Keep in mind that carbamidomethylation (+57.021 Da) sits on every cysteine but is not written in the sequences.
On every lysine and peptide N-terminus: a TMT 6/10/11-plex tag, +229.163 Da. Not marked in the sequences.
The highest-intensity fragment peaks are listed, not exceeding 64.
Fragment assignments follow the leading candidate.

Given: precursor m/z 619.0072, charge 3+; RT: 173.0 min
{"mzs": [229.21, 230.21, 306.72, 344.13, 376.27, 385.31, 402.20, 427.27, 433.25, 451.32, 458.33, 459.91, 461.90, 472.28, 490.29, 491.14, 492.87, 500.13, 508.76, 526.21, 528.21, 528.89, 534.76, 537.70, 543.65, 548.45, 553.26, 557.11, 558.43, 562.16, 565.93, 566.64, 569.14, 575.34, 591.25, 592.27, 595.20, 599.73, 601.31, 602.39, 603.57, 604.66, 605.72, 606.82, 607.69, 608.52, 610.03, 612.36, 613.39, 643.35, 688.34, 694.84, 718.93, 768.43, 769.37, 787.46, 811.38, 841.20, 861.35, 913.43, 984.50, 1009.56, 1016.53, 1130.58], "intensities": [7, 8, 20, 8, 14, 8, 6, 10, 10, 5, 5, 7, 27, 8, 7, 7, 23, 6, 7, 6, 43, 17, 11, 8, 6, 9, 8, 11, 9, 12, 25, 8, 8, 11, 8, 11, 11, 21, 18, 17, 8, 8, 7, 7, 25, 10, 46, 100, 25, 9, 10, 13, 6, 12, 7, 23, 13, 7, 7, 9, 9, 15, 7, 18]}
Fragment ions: [(402.20, "y3"), (612.36, "y5"), (306.72, "y5++"), (534.76, "y9++"), (458.33, "b2"), (688.34, "b4"), (787.46, "b5"), (1016.53, "b7"), (508.76, "b7++"), (1130.58, "b8"), (565.93, "b8++"), (841.20, "b13++"), (385.31, "y3-NH3"), (575.34, "y10-H2O++"), (613.39, "y5 iso1")]
Best match: IDETVNDNIPLNLR
Match confidence: 99%
Not ruled out: -
Mods: only the fixed ones | Formula: C77[13C]4H136N21[15N]O27 | Precursor mass error: -2.8 ppm | Intensity explained: 33% | Protein: Fibrinogen beta chain (Fgb, P14480) | Species: Rattus norvegicus | Observed mass: 1854.000 Da | Termini: one end was not made by the enzyme | Residues the ladder does not order: I1-D2, E3-T4, N6-D7, P10-L11, N12-L13

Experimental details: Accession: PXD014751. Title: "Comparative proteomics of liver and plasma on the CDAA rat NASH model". Organism: Rattus norvegicus. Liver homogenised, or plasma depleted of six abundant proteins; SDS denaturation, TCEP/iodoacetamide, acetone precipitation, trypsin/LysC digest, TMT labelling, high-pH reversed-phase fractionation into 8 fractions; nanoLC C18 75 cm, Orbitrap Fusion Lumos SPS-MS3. Conditions of this sample: strain: Han Wistar (RjHan:WI); time: 12 weeks on diet; diet: CDAA and CSAA animals mixed in one TMT plex. The peptides result from digestion with trypsin. Tandem mass spectra were obtained on Orbitrap Fusion Lumos by means of CID fragmentation. Fragment masses are of low resolution, good to about 0.5 m/z.